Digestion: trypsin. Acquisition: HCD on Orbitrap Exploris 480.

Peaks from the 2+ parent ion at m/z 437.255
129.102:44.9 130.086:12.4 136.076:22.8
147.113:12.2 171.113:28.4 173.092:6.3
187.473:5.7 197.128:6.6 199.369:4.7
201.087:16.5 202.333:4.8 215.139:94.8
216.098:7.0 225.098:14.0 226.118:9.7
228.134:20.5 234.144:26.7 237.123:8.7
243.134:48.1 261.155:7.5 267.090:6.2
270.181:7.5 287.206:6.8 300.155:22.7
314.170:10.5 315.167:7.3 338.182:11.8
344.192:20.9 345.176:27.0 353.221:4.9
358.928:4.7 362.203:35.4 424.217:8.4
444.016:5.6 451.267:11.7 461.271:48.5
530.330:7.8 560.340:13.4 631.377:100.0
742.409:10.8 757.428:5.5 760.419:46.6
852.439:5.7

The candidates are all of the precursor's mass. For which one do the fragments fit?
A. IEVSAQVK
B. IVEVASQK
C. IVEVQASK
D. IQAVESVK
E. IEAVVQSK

IEAVVQSK, choice E. How many b and y ions match? 4 for A, 3 for B, 3 for C, 2 for D and 9 for E.

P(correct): 99%
Peak identities: 147.113 = y(1); 234.144 = y(2); 362.203 = y(3); 461.271 = y(4); 560.340 = y(5); 631.377 = y(6); 760.419 = y(7); 243.134 = b(2); 314.170 = b(3); 129.102 = y(1)-H2O; 130.086 = y(1)-NH3; 344.192 = y(3)-H2O; 345.176 = y(3)-NH3; 742.409 = y(7)-H2O; 215.139 = a(2); 171.113 = internal AV; 173.092 = internal EA-CO; 201.087 = internal EA; 216.098 = internal QS; 228.134 = internal VQ; 270.181 = internal AVV; 300.155 = internal EAV; 315.167 = internal VQS